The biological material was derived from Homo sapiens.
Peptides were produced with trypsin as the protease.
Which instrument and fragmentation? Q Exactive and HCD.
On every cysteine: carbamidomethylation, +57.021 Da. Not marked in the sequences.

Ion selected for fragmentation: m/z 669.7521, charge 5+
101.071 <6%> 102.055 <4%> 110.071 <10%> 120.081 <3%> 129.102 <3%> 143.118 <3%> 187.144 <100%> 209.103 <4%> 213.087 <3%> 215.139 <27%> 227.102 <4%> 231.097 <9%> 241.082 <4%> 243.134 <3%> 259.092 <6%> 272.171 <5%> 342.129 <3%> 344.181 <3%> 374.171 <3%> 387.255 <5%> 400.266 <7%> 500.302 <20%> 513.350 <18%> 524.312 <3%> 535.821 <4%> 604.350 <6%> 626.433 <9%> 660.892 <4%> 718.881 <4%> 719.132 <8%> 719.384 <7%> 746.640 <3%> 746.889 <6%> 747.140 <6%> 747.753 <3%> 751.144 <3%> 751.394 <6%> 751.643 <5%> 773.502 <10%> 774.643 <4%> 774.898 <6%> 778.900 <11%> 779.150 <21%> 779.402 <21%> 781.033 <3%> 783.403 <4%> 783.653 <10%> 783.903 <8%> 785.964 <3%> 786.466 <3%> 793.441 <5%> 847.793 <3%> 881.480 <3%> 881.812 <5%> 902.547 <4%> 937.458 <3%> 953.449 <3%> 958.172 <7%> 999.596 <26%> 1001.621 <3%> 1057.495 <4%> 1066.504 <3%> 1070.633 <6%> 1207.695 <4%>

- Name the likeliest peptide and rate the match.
    TLEETETYHAKLNEDHLLHAPEFIIKPR (near certain, 99%)

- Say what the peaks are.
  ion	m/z
imm. E	102.055
imm. H	110.071
imm. F	120.081
a2	187.144
int(HA)	209.103
int(ET-H2O)	213.087
b2	215.139
int(PE)	227.102
int(ET)	231.097
int(EE-H2O)	241.082
int(LE)	243.134
int(EE)	259.092
y2	272.171
b3	344.181
int(PEF)	374.171
y6^2	387.255
y3	400.266
y8^2	500.302
y4	513.350
y13^3	524.312
y9^2	535.821
y10^2	604.350
y5	626.433
y11^2	660.892
y19^3	747.753
y6	773.502
y13^2	785.964
y13^2 iso1	786.466
y20^3	793.441
y21^3	847.793
y22^3	881.480
y22^3 iso1	881.812
y7	902.547
y24^3	958.172
y8	999.596
y9	1070.633
y10	1207.695

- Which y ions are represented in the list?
  y2, y3, y4, y5, y6, y7, y8, y9, y10, y11, y13, y19, y20, y21, y22 and y24.